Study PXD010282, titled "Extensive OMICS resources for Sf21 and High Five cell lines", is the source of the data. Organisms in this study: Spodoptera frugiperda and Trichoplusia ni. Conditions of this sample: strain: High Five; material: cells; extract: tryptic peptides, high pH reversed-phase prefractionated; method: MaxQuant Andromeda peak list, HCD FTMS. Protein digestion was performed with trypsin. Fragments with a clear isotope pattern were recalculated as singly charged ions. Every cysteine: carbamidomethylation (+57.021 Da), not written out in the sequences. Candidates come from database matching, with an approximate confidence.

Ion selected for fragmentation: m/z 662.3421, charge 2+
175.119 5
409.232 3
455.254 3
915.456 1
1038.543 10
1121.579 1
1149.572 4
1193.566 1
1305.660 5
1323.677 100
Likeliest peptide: IGDESSGLRPHR
Certainty: strong, 90%
Chemical formula: C54H90N20O19; Precursor error: +0.4 ppm; Cleavages seen: 4 of 11; Protein's organism: Trichoplusia ni; Observed mass: 1322.670 Da; Residues whose order the peaks leave open: I1-D3, S5-R9, P10-H11
Annotation: {"y1+": 175.119, "y3+": 409.232, "y8++": 455.254, "y9+": 1038.543, "b9+": 915.456, "b11+": 1149.572, "y11-NH3+": 1193.566, "a11+": 1121.579, "precursor+": 1323.677}